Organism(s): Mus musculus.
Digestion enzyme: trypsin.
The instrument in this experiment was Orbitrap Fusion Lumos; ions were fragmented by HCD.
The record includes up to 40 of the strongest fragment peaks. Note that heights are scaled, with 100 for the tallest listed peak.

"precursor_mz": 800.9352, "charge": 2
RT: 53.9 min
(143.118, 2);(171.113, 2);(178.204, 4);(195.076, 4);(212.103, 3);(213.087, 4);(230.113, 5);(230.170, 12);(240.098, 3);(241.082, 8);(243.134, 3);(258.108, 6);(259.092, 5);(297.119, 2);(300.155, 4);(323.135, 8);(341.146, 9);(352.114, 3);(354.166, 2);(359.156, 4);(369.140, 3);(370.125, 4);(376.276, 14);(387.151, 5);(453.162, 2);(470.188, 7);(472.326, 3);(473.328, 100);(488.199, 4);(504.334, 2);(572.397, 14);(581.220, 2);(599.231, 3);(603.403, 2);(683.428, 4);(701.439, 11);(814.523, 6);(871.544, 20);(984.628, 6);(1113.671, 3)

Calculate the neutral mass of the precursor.
By the relation M = (m/z − 1.00728) × 2, M is 1599.856 Da.

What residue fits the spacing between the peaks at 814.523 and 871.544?
Between the peaks lies a gap of 57.021, matching glycine (G), for which the residue mass is 57.021.

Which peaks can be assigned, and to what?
{"376.276": "y1", "473.328": "y2", "572.397": "y3", "701.439": "y4", "814.523": "y5", "871.544": "y6", "984.628": "y7", "1113.671": "y8", "359.156": "b3", "488.199": "b4", "683.428": "y4-H2O", "213.087": "b2-H2O", "341.146": "b3-H2O", "470.188": "b4-H2O", "599.231": "b5-H2O", "143.118": "int(LG-CO)", "171.113": "int(LG)", "212.103": "int(TQ-H2O)", "230.113": "int(TQ)", "240.098": "int(QE-H2O)", "241.082": "int(EE-H2O)", "243.134": "int(EL)", "258.108": "int(QE)", "259.092": "int(EE)", "300.155": "int(ELG)", "369.140": "int(QEE-H2O)", "387.151": "int(QEE)", "230.170": "intact tag"}

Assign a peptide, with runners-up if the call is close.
{"ETQEELGLEVPK[TMT6plex]": "95%"}

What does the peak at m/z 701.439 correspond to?
The ion at m/z 701.439 is y4, corresponding to the last 4 residues (EVPK), charge 1+.

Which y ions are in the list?
y1, y2, y3, y4, y5, y6, y7 and y8.

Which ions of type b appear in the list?
b3 and b4.